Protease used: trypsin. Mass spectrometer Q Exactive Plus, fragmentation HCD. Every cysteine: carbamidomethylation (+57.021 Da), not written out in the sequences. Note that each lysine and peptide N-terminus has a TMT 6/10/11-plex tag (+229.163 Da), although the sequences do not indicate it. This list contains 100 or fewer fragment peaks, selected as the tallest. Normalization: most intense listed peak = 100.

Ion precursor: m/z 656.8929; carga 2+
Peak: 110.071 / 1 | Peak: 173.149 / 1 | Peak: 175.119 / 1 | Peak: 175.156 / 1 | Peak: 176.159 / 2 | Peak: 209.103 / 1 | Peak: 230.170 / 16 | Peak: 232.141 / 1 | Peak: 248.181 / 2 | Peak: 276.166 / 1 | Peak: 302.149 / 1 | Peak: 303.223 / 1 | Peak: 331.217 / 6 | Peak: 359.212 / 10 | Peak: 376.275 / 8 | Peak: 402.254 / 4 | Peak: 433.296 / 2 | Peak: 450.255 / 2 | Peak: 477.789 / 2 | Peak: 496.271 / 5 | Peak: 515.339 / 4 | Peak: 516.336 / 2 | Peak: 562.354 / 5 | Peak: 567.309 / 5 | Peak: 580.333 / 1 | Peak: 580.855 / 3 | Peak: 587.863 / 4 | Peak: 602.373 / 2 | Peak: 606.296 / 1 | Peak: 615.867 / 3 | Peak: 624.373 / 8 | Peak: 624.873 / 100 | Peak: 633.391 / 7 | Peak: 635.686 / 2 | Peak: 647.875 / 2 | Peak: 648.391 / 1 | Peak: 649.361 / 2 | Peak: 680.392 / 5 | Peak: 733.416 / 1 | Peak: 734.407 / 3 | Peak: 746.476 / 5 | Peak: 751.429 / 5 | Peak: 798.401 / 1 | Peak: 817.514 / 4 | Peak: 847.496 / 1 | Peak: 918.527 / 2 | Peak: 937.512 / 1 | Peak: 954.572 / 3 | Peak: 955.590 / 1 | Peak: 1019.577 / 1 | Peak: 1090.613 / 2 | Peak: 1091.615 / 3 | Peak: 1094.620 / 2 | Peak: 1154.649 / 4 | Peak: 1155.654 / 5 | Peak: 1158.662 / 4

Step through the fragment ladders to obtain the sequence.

Precursor m/z 656.8929, charge 2+, neutral mass 1311.771 Da.

y series, C-terminal end first, starting from the mass of water plus a proton (19.018):
y1 376.275: +357.257 = K(+229.16)
y2 562.354: +186.079 = W
y3 633.391: +71.037 = A
y4 746.476: +113.085 = L/I
y5 817.514: +71.038 = A
y6 954.572: +137.058 = H
Difference between MH+ and the last y ion: 358.21 = E with the terminal +229.16

b series (read from the N-terminus; start 1.007, a proton):
b1 359.212: +358.205 = E with the terminal +229.16
b2 496.271: +137.059 = H
b3 567.309: +71.038 = A
b4 680.392: +113.083 = L/I
b5 751.429: +71.037 = A
b6 937.512: +186.083 = W
End of the b ladder to MH+ - H2O: 357.26 = K(+229.16)

So the match is EHALAWK, and its mass works out to 1311.771 Da. These steps cannot tell L from I.

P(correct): 0.99
Identified fragments: 376.28: y1 +K, 562.35: y2 +W, 633.39: y3 +A, 746.48: y4 +L, 817.51: y5 +A, 954.57: y6 +H, 477.79: y6²⁺, 359.21: b1 +E, 496.27: b2 +H, 567.31: b3 +A, 680.39: b4 +L, 751.43: b5 +A, 937.51: b6 +W, 733.42: b5-H2O, 331.22: a1, 110.07: immonium H, 230.17: cleaved tag
Likely also present: TALSMM[Oxidation]GK, charge 2, m/z 656.87; its peaks: 402.25: b2, 433.30: y2, 515.34: b3, 580.33: y3, 602.37: b4, 798.40: y5